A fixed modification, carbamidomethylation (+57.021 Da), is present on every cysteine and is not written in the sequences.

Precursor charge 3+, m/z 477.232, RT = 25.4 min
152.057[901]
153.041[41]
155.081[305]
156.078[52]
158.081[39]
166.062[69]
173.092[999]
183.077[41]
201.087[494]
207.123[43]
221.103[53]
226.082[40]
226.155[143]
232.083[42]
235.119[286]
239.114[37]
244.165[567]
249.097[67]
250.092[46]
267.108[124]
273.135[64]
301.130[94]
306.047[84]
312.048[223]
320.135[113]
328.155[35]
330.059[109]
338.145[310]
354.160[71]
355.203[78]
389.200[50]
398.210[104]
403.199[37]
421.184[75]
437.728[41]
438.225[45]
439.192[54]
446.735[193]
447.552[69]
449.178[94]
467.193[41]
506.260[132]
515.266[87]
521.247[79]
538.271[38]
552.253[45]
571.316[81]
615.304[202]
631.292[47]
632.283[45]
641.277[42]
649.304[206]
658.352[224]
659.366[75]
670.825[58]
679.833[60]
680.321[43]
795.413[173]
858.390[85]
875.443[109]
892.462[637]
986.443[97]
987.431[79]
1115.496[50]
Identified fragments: {"a2": 173.092, "b2-H2O": 183.077, "b2": 201.087, "int(HP-CO)": 207.123, "y2-H2O": 226.155, "int(HP)": 235.119, "int(EH-CO)": 239.114, "y2": 244.165, "int(EH-H2O)": 249.097, "int(EH)": 267.108, "int(AEH-H2O)": 320.135, "int(AEH)": 338.145, "y7-H2O^2": 389.200, "y7^2": 398.210, "b8-H2O^2": 421.184, "y8-H2O^2": 437.728, "y8-NH3^2": 438.225, "y8^2": 446.735, "y9-H2O^2": 506.260, "y9^2": 515.266, "int(PHSAQ)": 521.247, "y5": 571.316, "y11^2": 615.304, "int(PHSAQQ)": 649.304, "y6": 658.352, "y12-H2O^2": 670.825, "y12^2": 679.833, "y7": 795.413, "y8-NH3": 875.443, "y8": 892.462}
Best candidate: AEAEHPHSAQQPK
Confidence in the match: 99%
Calculated monoisotopic mass: 1428.6746 Da
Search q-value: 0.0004
Source protein: Large ribosomal subunit protein uL13 (rplM, Q1LRD0)
Protein's organism: Cupriavidus metallidurans
Residues the ladder does not order: A3-E4, A9-Q11, P12-K13

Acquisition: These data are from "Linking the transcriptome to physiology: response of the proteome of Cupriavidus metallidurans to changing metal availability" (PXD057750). Taxon: Cupriavidus metallidurans CH34. The sample: medium: Tris-buffered mineral salt medium with sodium gluconate. Proteins were proteolysed with trypsin. The spectra come from Orbitrap Exploris 480, and fragmentation was by HCD.